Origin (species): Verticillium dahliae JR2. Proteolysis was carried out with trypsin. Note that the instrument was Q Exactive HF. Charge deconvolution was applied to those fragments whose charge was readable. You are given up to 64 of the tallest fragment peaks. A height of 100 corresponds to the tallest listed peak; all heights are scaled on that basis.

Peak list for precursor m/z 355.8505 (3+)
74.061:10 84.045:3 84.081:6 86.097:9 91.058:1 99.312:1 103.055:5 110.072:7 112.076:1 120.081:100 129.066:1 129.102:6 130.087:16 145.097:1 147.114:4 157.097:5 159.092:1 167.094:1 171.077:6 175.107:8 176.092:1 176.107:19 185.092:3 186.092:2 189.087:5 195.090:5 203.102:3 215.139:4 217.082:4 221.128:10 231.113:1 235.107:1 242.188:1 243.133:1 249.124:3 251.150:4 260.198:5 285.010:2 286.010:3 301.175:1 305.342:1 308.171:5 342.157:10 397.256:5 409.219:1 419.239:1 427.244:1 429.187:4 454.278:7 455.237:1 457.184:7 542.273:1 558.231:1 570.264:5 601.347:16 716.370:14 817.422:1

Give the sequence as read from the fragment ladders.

Given a precursor m/z of 355.8505 and a charge of 3+, the neutral mass equals 1064.530 Da.

Take water plus a proton (19.018) as the start and read the y series from the C-terminus:
y1 147.114: +128.096 = K
y2 260.198: +113.084 = L/I
y3 397.256: +137.058 = H
y4 454.278: +57.022 = G
y5 601.347: +147.069 = F
y6 716.370: +115.023 = D
y7 817.422: +101.052 = T
Going from the last y ion to the whole peptide (MH+): 248.11 = a gap (could be F + T, in either order)

That gives <gap 248.11>TDFGHLK; these steps do not settle the rest. Any L could be I.

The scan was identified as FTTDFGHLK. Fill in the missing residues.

248.11 = FT (calculated 248.116)
Calculated mass 1064.529 Da; observed 1064.530 Da.

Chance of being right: 99%
Peak labels: y1^2+ (74.061) | immonium K-NH3 (84.081) | immonium L/I (86.097) | immonium H (110.072) | immonium F (120.081) | y1-H2O (129.102) | y1-NH3 (130.087) | y1 (147.114) | int. GH-CO (167.094) | int. TT-CO (175.107) | int. TT-H2O (185.092) | int. TD-CO (189.087) | int. GH (195.090) | int. TT (203.102) | int. TD (217.082) | a2 (221.128) | b2-H2O (231.113) | y2-H2O (242.188) | b2 (249.124) | int. HL (251.150) | y2 (260.198) | y5^2+ (301.175) | int. GHL (308.171) | int. FGH (342.157) | y3 (397.256) | y7^2+ (409.219) | y4 (454.278) | int. DFGH (457.184) | y5 (601.347) | y6 (716.370) | y7 (817.422)